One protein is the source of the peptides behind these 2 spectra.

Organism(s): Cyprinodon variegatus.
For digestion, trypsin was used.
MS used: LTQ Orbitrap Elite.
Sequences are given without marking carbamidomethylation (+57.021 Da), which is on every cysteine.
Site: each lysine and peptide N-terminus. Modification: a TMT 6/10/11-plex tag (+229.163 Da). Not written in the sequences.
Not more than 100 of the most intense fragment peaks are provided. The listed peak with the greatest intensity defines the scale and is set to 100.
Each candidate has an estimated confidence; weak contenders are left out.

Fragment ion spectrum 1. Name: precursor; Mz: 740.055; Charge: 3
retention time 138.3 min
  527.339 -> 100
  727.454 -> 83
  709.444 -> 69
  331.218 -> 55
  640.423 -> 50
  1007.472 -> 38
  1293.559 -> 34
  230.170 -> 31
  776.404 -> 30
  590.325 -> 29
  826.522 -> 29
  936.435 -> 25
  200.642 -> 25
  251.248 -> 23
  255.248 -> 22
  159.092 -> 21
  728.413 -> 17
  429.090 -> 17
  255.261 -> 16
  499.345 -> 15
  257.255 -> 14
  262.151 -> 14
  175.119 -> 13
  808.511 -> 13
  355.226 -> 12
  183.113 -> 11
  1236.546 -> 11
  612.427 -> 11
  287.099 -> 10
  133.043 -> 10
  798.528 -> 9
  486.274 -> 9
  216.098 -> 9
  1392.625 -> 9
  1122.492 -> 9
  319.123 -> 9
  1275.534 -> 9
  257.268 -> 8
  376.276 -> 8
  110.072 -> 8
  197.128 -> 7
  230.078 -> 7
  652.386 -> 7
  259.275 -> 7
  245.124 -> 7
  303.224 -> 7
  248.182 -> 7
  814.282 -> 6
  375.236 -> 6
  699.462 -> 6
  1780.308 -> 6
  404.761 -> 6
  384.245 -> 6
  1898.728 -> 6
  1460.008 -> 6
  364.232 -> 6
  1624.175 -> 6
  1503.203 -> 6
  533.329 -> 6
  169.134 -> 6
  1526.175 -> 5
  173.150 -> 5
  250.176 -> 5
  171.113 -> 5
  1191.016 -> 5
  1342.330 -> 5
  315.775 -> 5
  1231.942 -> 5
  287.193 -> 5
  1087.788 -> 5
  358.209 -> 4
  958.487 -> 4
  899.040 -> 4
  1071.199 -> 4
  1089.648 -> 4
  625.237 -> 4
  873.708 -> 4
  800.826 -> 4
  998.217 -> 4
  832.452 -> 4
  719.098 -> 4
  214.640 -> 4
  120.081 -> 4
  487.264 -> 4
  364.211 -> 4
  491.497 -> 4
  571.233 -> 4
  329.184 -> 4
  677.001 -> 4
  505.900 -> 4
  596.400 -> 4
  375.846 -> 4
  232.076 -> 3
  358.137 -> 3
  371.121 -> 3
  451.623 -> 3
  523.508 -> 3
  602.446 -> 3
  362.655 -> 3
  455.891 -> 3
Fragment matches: 175.12 [y1 +R], 262.15 [y2 +S], 375.24 [y3 +I], 590.33 [y5 +SQ], 776.40 [y6 +W], 936.44 [y7 +C], 1007.47 [y8 +A], 1122.49 [y9 +D], 1236.55 [y10 +N], 1293.56 [y11 +G], 1392.63 [y12 +V], 331.22 [b1 +T], 527.34 [b3 +PV], 640.42 [b4 +I], 727.45 [b5 +S], 826.52 [b6 +V], 245.12 [y2-17], 358.21 [y3-17], 709.44 [b5-18], 808.51 [b6-18], 303.22 [a1], 499.35 [a3], 612.43 [a4], 699.46 [a5], 798.53 [a6], 169.13 [internal PV-28], 197.13 [internal PV], 216.10 [internal SQ], 230.08 [internal ND], 232.08 [internal AC], 287.10 [internal GND], 329.18 [internal SQI], 358.14 [internal GNDA], 133.04 [C(cam) immonium], 159.09 [W immonium], 230.17 [cleaved tag]
Suggested sequence: TPVISVVGNDACWSQISR
Confidence in the match: 99%

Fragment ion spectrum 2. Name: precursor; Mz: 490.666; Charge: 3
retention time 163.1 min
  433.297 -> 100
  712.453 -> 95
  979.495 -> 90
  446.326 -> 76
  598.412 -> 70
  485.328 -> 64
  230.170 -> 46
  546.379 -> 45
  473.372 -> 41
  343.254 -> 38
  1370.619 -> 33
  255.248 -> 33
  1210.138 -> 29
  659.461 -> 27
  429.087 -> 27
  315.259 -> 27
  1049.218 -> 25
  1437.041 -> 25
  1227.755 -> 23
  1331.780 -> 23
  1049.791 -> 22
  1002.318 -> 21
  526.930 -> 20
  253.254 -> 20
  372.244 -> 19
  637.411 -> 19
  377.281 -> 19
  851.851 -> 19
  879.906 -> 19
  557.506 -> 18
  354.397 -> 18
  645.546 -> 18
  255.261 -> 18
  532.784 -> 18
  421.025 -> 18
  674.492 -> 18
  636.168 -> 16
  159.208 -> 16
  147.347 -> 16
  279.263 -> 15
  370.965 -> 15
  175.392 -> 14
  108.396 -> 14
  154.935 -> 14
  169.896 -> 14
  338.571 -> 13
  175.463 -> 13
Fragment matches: 433.30 [y2 +GK], 546.38 [y3 +I], 659.46 [y4 +L], 372.24 [b2 +AA], 485.33 [b3 +L], 598.41 [b4 +L], 712.45 [b5 +N], 230.17 [cleaved tag]
Suggested sequence: AALLNVLIGK
Confidence in the match: 99%

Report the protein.
2-hydroxyacyl-CoA lyase 2 (A0A3Q2DE02).

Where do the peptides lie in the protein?
TPVISVVGNDACWSQISR (532-549), AALLNVLIGK (606-615).

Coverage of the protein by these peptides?
They cover 4% of the protein, 28 of its 625 residues.